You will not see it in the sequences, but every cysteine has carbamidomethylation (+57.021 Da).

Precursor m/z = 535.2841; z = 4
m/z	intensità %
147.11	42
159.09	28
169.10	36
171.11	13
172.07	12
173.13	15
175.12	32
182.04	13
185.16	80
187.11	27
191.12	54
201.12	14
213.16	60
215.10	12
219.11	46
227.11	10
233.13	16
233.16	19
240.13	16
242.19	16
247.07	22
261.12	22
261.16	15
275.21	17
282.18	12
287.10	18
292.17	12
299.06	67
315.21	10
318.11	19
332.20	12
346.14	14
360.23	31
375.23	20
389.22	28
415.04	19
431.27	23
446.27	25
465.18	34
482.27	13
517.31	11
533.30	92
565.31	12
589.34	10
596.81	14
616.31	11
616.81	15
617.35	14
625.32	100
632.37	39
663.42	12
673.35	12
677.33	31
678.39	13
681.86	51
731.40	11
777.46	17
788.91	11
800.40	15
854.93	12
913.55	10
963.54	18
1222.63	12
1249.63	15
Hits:
- VLFAMDVLGNDWNKPYKK (0.99)
Modifications: none
Chemical formula: C100H152N24O26S
Calculated monoisotopic mass: 2137.1030 Da
Measured neutral mass: 2137.107 Da
Order not fixed by the main ion series: V1-L2, N10-D11, K14-Y16
Annotation:
y1	147.11
imm(W)	159.09
a2	185.16
b2	213.16
y2	275.21
int. GND	287.10
int. AMD	318.11
int. LFA	332.20
int. MDV	346.14
b3	360.23
int. KPY	389.22
b4	431.27
int. FAMD	465.18
y7²⁺	482.27
y4-H2O	517.31
y9²⁺	596.81
y10-H2O²⁺	616.31
y10-NH3²⁺	616.81
y10²⁺	625.32
y5	663.42
y11-NH3²⁺	673.35
b6	677.33
y11²⁺	681.86
y12²⁺	731.40
y6	777.46
y13²⁺	788.91
y7	963.54
y10	1249.63

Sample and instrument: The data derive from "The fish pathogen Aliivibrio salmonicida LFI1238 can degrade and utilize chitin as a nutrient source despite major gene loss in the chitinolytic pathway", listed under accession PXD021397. The origin of the sample is Aliivibrio salmonicida LFI1238. Experimental condition: strain: LFI1238; medium: minimal medium with 1% beta-chitin as sole carbon source; time: mid-exponential phase. Protease used: trypsin. Precursors were fragmented using HCD; instrument: Q Exactive.